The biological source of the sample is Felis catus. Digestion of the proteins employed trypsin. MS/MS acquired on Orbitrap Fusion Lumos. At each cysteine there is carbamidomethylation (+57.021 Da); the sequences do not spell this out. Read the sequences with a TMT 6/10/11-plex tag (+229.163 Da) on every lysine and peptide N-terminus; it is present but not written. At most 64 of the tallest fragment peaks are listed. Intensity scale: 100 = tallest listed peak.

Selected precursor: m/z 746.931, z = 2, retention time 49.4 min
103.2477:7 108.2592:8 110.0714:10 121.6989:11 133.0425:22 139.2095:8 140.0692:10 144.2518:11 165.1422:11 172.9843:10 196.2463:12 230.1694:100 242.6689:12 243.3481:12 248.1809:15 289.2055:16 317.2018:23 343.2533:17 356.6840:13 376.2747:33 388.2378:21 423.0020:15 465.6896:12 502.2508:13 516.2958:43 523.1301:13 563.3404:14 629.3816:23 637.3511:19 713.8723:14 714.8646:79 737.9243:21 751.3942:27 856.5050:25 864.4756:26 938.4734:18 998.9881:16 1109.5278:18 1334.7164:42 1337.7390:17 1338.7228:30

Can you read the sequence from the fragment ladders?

The precursor is at m/z 746.931, its charge is 2+, and its neutral mass is 1491.847 Da.

Reading from the C-terminal end, the y series starts at water plus a proton (19.018):
y1 376.2747: +357.2569 = K(+229.16)
y3 637.3511: +261.0764 = maybe C(+57.02) + T, or M(+15.99) + N; order not shown
y4 751.3942: +114.0431 = N
y5 864.4756: +113.0814 = L/I
Remaining mass between the last y ion and MH+: 628.38 = residues left unassigned

b-ion series, N-terminus onward, starting at 1.007 (a proton):
b1 317.2018: +316.1945 = S with the terminal +229.16
b2 388.2378: +71.0360 = A
b3 516.2958: +128.0580 = Q
b4 629.3816: +113.0858 = L/I
b6 856.5050: +227.1234 = maybe A + R, or L/I + N, or Q + V; order not shown
End of the b ladder to MH+ - H2O: 618.34 = residues left unassigned

These steps get as far as SAQLLN[261.0764]K, leaving the gaps open. Each L may be isoleucine.

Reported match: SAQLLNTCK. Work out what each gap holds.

261.0764: TC[Carbamidomethyl], 261.078 by calculation
Calculated mass 1491.848 Da; observed 1491.847 Da.

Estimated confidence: confident
Assignments: imm(C(cam)) (133.0425) | intact tag (230.1694) | a1 (289.2055) | b1 (317.2018) | y1 (376.2747) | b2 (388.2378) | b3 (516.2958) | b4 (629.3816) | y3 (637.3511) | p-H2O(2+) (737.9243) | y4 (751.3942) | b6 (856.5050) | y5 (864.4756)